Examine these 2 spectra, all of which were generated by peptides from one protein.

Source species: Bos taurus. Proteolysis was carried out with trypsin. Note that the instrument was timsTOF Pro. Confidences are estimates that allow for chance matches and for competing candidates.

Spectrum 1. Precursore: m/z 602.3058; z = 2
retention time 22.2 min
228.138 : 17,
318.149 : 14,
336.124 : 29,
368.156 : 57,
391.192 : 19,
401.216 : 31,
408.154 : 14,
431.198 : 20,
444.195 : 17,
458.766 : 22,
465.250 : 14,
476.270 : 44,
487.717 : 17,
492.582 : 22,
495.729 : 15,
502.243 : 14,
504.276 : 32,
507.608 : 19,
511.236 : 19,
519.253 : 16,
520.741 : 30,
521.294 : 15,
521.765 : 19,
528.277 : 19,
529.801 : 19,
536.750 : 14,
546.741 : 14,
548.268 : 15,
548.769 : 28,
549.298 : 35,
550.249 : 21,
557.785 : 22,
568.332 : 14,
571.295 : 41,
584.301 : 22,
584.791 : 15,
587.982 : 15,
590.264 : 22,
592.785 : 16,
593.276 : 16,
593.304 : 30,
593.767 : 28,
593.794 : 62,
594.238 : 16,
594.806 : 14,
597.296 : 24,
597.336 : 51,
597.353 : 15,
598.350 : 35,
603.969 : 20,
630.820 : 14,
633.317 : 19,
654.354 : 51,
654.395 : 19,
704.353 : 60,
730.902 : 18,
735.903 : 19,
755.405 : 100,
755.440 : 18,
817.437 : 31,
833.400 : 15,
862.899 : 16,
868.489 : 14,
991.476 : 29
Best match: M[Oxidation]STITGPVPRE (0.99)
Peak assignments: 401.216 = y3, 597.336 = y5, 654.354 = y6, 755.405 = y7, 868.489 = y8, 336.124 = b3, 550.249 = b5, 476.270 = y9-H2O++, 431.198 = b4-H2O, 593.304 = parent-H2O++, 593.794 = parent-NH3++

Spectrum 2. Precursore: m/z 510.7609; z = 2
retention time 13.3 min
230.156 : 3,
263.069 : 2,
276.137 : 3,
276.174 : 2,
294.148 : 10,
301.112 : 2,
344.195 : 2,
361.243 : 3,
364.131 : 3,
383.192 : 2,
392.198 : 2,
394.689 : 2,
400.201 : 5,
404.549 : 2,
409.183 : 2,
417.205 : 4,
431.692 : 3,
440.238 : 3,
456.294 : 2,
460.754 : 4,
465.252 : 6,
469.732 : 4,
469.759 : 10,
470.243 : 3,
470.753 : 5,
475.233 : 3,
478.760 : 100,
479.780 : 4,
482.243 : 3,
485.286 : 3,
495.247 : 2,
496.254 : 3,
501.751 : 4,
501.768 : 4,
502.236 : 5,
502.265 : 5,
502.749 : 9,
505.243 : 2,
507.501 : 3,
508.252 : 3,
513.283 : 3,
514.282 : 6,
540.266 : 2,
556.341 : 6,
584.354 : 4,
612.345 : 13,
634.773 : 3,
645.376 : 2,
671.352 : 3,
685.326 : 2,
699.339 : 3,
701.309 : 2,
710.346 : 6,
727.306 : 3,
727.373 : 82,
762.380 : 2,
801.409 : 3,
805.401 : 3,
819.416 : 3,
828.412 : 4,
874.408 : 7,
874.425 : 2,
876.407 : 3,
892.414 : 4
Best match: RDQLVDM[Oxidation]K (0.98)
Peak assignments: 294.148 = y2, 409.183 = y3, 508.252 = y4, 400.201 = b3, 513.283 = b4, 612.345 = b5, 727.373 = b6, 874.408 = b7, 276.137 = y2-H2O, 496.254 = b4-NH3, 710.346 = b6-NH3, 485.286 = a4, 584.354 = a5, 478.760 = parent-CH4SO++, 501.751 = parent-H2O++

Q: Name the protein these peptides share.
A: Fibrinogen alpha chain (FGA, P02672).

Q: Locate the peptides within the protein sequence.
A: RDQLVDMK (163-170), MSTITGPVPRE (229-239).

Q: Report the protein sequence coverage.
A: Covered residues: 19/615 (3%).